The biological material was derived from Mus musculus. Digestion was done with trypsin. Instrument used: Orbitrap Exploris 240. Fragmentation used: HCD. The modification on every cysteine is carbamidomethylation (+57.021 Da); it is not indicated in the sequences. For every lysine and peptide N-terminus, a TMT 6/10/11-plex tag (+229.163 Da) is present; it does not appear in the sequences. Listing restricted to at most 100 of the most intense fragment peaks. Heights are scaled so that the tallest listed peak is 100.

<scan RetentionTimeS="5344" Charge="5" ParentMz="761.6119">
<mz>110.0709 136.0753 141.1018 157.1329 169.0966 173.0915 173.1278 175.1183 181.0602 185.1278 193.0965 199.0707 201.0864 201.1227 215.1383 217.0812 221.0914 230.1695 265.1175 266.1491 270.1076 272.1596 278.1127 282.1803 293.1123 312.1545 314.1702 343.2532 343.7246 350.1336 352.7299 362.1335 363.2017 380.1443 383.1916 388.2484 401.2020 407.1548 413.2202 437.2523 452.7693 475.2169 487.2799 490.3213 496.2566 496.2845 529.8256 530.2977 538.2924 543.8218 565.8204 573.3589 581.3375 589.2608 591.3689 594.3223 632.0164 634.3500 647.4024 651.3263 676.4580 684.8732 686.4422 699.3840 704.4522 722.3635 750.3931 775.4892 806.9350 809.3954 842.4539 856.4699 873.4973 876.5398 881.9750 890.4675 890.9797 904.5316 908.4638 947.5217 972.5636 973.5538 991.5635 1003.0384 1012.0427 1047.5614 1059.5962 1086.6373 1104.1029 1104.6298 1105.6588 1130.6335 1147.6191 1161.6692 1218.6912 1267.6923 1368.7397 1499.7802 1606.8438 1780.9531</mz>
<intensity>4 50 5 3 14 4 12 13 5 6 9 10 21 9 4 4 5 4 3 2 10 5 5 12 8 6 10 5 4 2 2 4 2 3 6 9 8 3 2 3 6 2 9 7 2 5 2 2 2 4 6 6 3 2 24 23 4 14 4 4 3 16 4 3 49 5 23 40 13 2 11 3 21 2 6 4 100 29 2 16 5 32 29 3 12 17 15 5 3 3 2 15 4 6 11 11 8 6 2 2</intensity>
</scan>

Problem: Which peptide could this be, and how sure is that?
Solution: LFTLAESLGGYESLAELPAIMTHASVPEKDR - 99%

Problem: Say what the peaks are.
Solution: 110.0709 = imm(H) | 136.0753 = imm(Y) | 141.1018 = PA-CO internal | 157.1329 = LA-CO internal | 169.0966 = PA internal | 173.0915 = AE-CO internal | 173.1278 = SL-CO internal | 175.1183 = y(1) | 185.1278 = LA internal | 193.0965 = GY-CO internal | 199.0707 = ES-H2O internal | 201.0864 = AE internal | 201.1227 = SL internal | 215.1383 = TL internal | 217.0812 = ES internal | 221.0914 = GY internal | 230.1695 = tag ion | 265.1175 = YE-CO internal | 272.1596 = SLA internal | 278.1127 = GGY internal | 282.1803 = LPA internal | 293.1123 = YE internal | 314.1702 = LAE internal | 343.2532 = b(1) | 350.1336 = GYE internal | 362.1335 = YES-H2O internal | 380.1443 = YES internal | 401.2020 = LAES internal | 407.1548 = GGYE internal | 413.2202 = PAIM internal | 437.2523 = y(5)²⁺ | 490.3213 = b(2) | 530.2977 = y(7)²⁺ | 538.2924 = y(12)³⁺ | 565.8204 = y(8)²⁺ | 573.3589 = b(3)-H2O | 591.3689 = b(3) | 594.3223 = y(14)³⁺ | 632.0164 = y(15)³⁺ | 634.3500 = y(9)²⁺ | 647.4024 = y(3) | 651.3263 = PAIMTH internal | 676.4580 = a(4) | 684.8732 = y(10)²⁺ | 686.4422 = b(4)-H2O | 699.3840 = PEKD internal | 704.4522 = b(4) | 750.3931 = y(11)²⁺ | 775.4892 = b(5) | 806.9350 = y(12)²⁺ | 842.4539 = y(13)²⁺ | 856.4699 = y(5)-NH3 | 873.4973 = y(5) | 876.5398 = a(6) | 881.9750 = y(14)-H2O²⁺ | 890.9797 = y(14)²⁺ | 904.5316 = b(6) | 947.5217 = y(15)²⁺ | 972.5636 = y(6) | 973.5538 = b(7)-H2O | 991.5635 = b(7) | 1003.0384 = y(16)-H2O²⁺ | 1012.0427 = y(16)²⁺ | 1047.5614 = y(17)²⁺ | 1059.5962 = y(7) | 1086.6373 = b(8)-H2O | 1104.1029 = y(18)²⁺ | 1130.6335 = y(8) | 1147.6191 = y(19)²⁺ | 1161.6692 = b(9) | 1218.6912 = b(10) | 1267.6923 = y(9) | 1368.7397 = y(10) | 1499.7802 = y(11) | 1780.9531 = y(14)